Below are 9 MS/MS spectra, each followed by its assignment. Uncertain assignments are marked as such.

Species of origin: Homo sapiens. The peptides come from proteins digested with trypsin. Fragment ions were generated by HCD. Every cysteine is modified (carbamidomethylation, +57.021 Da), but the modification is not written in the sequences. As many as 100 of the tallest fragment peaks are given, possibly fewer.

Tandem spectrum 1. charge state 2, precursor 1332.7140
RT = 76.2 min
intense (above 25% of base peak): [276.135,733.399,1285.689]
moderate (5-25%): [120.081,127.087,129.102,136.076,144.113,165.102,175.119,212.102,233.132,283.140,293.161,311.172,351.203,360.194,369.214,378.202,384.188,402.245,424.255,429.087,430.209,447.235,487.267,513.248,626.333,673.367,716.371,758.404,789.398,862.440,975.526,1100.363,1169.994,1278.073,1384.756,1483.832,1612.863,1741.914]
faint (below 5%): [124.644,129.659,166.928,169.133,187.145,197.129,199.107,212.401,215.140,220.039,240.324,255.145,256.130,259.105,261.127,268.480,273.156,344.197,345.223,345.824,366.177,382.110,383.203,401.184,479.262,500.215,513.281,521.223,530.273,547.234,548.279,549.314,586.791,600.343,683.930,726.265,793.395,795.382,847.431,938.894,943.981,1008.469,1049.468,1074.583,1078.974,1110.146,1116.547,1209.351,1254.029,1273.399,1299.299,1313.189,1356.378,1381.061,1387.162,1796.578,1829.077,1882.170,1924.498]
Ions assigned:
mz,ion
120.081,immonium F
136.076,immonium Y
169.133,int. VP-CO
175.119,y1
187.145,int. TL-CO
197.129,int. VP
212.102,int. PN
215.140,int. TL
311.172,int. VPN
345.223,y3
360.194,int. TLY-H2O
378.202,int. TLY
402.245,y4
424.255,int. PNVI
430.209,b3-NH3
447.235,b3
521.223,int. YVEE
530.273,b4-H2O
548.279,b4
549.314,y5
716.371,y7-NH3
733.399,y7
862.440,y8
975.526,y9
1074.583,y10
1285.689,y12
1384.756,y13
1483.832,y14
1612.863,y15
1741.914,y16
First choice: [+43.0058]-FQKTLYVEEVVPNVIEPSFGLGR (moderate, 75%) / FQK[+43.0058]TLYVEEVVPNVIEPSFGLGR (very weak, 20%)

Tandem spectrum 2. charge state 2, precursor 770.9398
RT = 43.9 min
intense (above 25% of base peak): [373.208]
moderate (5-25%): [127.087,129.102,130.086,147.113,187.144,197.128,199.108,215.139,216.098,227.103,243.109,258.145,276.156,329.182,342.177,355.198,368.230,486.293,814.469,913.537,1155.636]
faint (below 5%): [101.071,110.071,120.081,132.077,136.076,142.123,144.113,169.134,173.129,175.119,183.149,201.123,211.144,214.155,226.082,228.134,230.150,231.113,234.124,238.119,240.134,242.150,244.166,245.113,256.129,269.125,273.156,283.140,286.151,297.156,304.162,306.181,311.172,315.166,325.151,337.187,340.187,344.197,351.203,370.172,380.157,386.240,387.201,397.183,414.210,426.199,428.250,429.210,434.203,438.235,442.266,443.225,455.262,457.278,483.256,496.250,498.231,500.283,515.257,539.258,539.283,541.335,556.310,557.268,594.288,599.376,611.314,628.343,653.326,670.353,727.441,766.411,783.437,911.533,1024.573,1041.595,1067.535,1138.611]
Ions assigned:
mz,ion
101.071,immonium Q
129.102,a1
130.086,y1-NH3
147.113,y1
183.149,int. LP-CO
199.108,int. PE-CO
211.144,int. LP
214.155,int. QL-CO
216.098,int. SQ
227.103,int. PE
228.134,int. QV
230.150,a2
240.134,b2-H2O
242.150,int. QL
243.109,int. NQ
258.145,b2
276.156,y2
297.156,int. QVS-H2O
311.172,int. SQL-H2O
315.166,int. QVS
329.182,int. SQL
340.187,int. LPE
342.177,int. NQV
355.198,y3-H2O
368.230,b3-H2O
373.208,y3
386.240,b3
428.250,int. VSQL
429.210,int. NQVS
442.266,int. SQLL
443.225,int. QVSQ
483.256,b4-NH3
486.293,y4
500.283,b4
599.376,y5
611.314,b5-NH3
628.343,b5
727.441,y6
814.469,y7
913.537,y8
1024.573,y9-NH3
1041.595,y9
1138.611,y10-NH3
1155.636,y10
First choice: [+43.0058]-ITKNQVSQLLPEK (strong, 95%)

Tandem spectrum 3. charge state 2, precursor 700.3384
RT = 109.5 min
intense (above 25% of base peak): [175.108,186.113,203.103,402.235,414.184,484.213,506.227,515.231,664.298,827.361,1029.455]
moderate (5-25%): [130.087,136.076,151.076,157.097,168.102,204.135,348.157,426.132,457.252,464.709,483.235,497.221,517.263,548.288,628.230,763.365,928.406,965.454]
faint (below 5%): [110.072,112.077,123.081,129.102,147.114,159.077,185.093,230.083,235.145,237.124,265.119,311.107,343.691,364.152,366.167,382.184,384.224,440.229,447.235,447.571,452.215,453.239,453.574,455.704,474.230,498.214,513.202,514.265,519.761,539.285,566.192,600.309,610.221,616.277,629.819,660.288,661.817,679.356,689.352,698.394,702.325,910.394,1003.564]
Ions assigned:
mz,ion
129.102,y1-H2O
130.087,y1-NH3
136.076,immonium Y
147.114,y1
159.077,int. TG
175.108,int. TT-CO
185.093,int. TT-H2O
203.103,int. TT
204.135,y2
237.124,int. TY-CO
265.119,int. TY
311.107,int. YM[+15.9949]
348.157,int. TTY-H2O
366.167,int. TTY
382.184,y7-CH4SO(2+)
384.224,y4-H2O
402.235,y4
414.184,y7(2+)
426.132,int. YM[+15.9949]D
455.704,y8-H2O(2+)
464.709,y8(2+)
483.235,y9-CH4SO(2+)
506.227,y9-H2O(2+)
513.202,int. TTYM[+15.9949]
515.231,y9(2+)
517.263,y5
664.298,y6
763.365,y7-CH4SO
827.361,y7
910.394,y8-H2O
928.406,y8
965.454,y9-CH4SO
1029.455,y9
First choice: LEKTTYM[+15.9949]DPTGK (strong, 90%)

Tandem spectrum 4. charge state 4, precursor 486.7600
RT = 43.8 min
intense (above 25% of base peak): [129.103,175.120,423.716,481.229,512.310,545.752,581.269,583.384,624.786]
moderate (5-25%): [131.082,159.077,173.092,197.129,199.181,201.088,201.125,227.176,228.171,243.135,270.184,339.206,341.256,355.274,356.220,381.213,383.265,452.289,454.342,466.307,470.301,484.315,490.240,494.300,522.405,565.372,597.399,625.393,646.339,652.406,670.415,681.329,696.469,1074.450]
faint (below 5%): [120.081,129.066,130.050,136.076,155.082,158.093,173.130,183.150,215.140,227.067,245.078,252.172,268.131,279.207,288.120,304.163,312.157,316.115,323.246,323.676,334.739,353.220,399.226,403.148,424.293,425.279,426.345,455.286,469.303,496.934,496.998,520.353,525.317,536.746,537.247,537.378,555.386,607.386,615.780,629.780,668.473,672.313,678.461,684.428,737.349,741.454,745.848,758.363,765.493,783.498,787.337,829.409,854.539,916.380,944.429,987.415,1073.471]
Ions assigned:
mz,ion
131.082,int. SA-CO
158.093,y1-NH3
159.077,int. SA
173.092,int. AE-CO
173.130,int. IS-CO
175.120,y1
199.181,int. LL-CO
201.088,int. AE
201.125,int. IS
215.140,int. LE-CO
227.067,int. ED-H2O
227.176,int. LL
228.171,b2
243.135,int. LE
245.078,int. ED
288.120,int. SAE
304.163,y2
316.115,int. AED
323.246,b3-H2O
323.676,y4(2+)
341.256,b3
355.274,int. KLL
356.220,int. LLE
403.148,int. SAED
423.716,y6(2+)
426.345,a4
454.342,b4
469.303,int. LLEI
481.229,y7(2+)
484.315,int. KLLE
490.240,y3
536.746,y8-H2O(2+)
537.247,y8-H2O(2+) M+1
545.752,y8(2+)
555.386,a5
565.372,b5-H2O
581.269,y9(2+)
583.384,b5
615.780,y10-H2O(2+)
624.786,y10(2+)
646.339,y4
668.473,a6
678.461,b6-H2O
681.329,y11(2+)
696.469,b6
745.848,y12(2+)
758.363,y5-NH3
765.493,b7-H2O
783.498,b7
854.539,b8
944.429,y7-NH3
1073.471,y8-NH3
First choice: VKLLEISAEDAERWER (very strong, 98%)

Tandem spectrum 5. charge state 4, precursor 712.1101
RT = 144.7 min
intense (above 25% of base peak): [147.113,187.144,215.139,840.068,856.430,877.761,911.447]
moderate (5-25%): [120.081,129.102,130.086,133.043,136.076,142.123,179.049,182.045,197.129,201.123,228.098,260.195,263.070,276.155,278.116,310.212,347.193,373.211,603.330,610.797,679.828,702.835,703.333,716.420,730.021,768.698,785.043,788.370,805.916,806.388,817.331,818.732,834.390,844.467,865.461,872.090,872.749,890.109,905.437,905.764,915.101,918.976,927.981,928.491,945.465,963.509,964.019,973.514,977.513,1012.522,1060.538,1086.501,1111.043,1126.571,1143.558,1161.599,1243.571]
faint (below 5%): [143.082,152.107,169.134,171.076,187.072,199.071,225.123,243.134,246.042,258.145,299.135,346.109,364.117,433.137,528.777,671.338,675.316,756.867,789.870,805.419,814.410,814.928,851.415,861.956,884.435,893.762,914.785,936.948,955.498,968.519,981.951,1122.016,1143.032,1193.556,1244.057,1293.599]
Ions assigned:
mz,ion
129.102,y1-H2O
130.086,y1-NH3
147.113,y1
187.072,int. DA
187.144,a2
197.129,b2-H2O
215.139,b2
225.123,int. EI-H2O
243.134,int. EI
258.145,y2-H2O
276.155,y2
310.212,b3-H2O
347.193,y3
528.777,b9(2+)
610.797,y10(2+)
675.316,y11(2+)
730.021,y18(3+)
788.370,y13(2+)
806.388,y20(3+)
840.068,y21(3+)
877.761,y22(3+)
911.447,y23(3+)
1012.522,b17(2+)
1126.571,b19-H2O(2+)
1143.032,y19-H2O(2+)
First choice: ITITNDQNRLTPEEIERM[+15.9949]VNDAEK (very strong, 99%)

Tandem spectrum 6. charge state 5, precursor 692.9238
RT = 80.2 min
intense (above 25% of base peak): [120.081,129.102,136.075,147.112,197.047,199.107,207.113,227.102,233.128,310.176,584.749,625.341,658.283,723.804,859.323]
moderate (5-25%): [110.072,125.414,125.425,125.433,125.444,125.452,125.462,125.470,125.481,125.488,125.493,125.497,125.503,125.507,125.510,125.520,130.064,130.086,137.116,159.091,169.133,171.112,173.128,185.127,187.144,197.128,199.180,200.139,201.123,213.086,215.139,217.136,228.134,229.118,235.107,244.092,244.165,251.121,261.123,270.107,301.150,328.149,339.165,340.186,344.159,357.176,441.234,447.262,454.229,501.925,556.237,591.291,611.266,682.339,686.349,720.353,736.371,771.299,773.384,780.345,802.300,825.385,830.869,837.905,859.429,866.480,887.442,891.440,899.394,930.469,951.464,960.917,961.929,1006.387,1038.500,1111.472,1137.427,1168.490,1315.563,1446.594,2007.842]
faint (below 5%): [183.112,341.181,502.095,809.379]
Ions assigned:
mz,ion
110.072,immonium H
120.081,immonium F
129.102,y1-H2O
130.086,y1-NH3
136.075,immonium Y
147.112,y1
171.112,a2
199.107,b2
270.107,int. GPD
310.176,y2
328.149,b3
339.165,int. ELN-H2O
340.186,int. PEL
341.181,int. PDK
357.176,int. ELN
441.234,b4
454.229,int. PELN
556.237,y9(2+)
584.749,y10(2+)
611.266,y5
658.283,y11(2+)
682.339,int. PELNLD
723.804,y12(2+)
771.299,y6
780.345,y13(2+)
830.869,y14(2+)
899.394,y7
1111.472,y9
1168.490,y10
1315.563,y11
1446.594,y12
First choice: TPELNLDQFHDKTPYTIMFGPDKCGEDYK via the M+1 peak (strong, 85%)

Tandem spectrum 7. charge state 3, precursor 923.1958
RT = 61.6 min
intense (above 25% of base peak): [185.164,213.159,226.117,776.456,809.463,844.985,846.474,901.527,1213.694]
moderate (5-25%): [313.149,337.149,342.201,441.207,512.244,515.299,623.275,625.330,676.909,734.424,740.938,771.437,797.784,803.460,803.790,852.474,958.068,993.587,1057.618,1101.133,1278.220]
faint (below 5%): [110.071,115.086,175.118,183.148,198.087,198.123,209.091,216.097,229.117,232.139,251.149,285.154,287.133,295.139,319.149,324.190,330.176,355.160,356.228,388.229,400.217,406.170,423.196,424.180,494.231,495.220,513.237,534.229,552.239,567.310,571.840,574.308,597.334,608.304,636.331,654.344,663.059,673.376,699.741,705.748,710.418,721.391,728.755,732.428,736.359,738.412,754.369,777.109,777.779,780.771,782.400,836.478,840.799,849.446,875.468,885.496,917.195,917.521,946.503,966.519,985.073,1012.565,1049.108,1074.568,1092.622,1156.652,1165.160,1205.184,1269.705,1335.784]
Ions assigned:
mz,ion
110.071,immonium H
175.118,y1
185.164,a2
198.087,int. QS-H2O
198.123,int. PQ-CO
213.159,b2
216.097,int. QS
226.117,int. PQ
229.117,int. VE
232.139,y2
251.149,int. LH
287.133,int. SQA
295.139,int. PQS-H2O
313.149,int. PQS
324.190,b3-H2O
337.149,int. EPQ-H2O
342.201,b3
355.160,int. EPQ
388.229,y4
400.217,int. SQAL
441.207,int. PQSQ
512.244,int. PQSQA
515.299,y9(2+)
567.310,b5
571.840,y10(2+)
574.308,y5
625.330,int. PQSQAL
636.331,b6-H2O
654.344,b6
673.376,y6
676.909,y12(2+)
732.428,y13-NH3(2+)
740.938,y13(2+)
776.456,y14(2+)
782.400,b7
809.463,y22(3+)
836.478,y15-NH3(2+)
844.985,y15(2+)
852.474,y23(3+)
885.496,y24(3+)
901.527,y16(2+)
917.195,parent-H2O(3+)
917.521,parent-NH3(3+)
958.068,y17(2+)
966.519,b9
985.073,y18-NH3(2+)
993.587,y18(2+)
1012.565,y9-NH3
1049.108,y19-NH3(2+)
1057.618,y19(2+)
1092.622,y20-NH3(2+)
1101.133,y20(2+)
1156.652,y21-NH3(2+)
1165.160,y21(2+)
1205.184,y22-NH3(2+)
1213.694,y22(2+)
1335.784,y12-NH3
First choice: LVEPQSQALLHAQPIISIRVWGVGR (very strong, 99%)

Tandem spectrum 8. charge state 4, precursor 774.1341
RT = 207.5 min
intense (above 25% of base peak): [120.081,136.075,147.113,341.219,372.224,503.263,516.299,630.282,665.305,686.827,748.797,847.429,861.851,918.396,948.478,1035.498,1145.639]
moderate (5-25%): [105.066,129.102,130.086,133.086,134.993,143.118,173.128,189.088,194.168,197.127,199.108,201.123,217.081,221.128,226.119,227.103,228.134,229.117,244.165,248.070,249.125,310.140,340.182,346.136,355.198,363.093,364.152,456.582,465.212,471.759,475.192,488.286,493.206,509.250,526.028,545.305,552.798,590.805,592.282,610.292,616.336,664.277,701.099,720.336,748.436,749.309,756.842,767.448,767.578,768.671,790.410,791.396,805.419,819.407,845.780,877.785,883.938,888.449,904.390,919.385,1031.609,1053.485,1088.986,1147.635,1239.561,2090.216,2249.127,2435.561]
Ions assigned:
mz,ion
120.081,immonium F
129.102,y1-H2O
130.086,y1-NH3
147.113,y1
228.134,int. LGG
244.165,y2
248.070,b2
341.219,y3
363.093,b3
488.286,y4
516.299,y9(2+)
748.436,y6
748.797,b13(2+)
861.851,b15(2+)
918.396,b16(2+)
1145.639,y11
First choice: SCDTPPPCPRCPAPELLGGPSVFLFPPK (strong, 90%)

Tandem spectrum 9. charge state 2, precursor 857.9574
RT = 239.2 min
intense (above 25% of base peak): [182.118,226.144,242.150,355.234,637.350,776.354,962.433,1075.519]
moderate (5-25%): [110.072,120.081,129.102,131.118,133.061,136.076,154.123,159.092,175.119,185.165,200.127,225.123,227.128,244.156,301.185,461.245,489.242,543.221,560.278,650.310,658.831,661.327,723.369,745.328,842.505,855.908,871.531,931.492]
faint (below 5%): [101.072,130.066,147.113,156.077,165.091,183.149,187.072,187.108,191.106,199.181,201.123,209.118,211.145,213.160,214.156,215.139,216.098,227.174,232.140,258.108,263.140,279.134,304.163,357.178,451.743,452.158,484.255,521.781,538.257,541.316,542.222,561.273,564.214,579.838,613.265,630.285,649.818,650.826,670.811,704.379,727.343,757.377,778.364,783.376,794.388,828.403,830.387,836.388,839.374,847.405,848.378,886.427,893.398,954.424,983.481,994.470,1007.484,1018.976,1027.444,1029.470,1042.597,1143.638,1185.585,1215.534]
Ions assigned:
mz,ion
101.072,immonium Q
159.092,immonium W
175.119,y1
304.163,y2
489.242,y4
538.257,y9(2+)
560.278,y5
661.327,y6
776.354,y7
962.433,y8
1075.519,y9
First choice: KIRLQ[+0.9840]IWDTAGQER (weak, 55%) / KIRLQIWDTAGQER via the M+1 peak (very weak, 35%)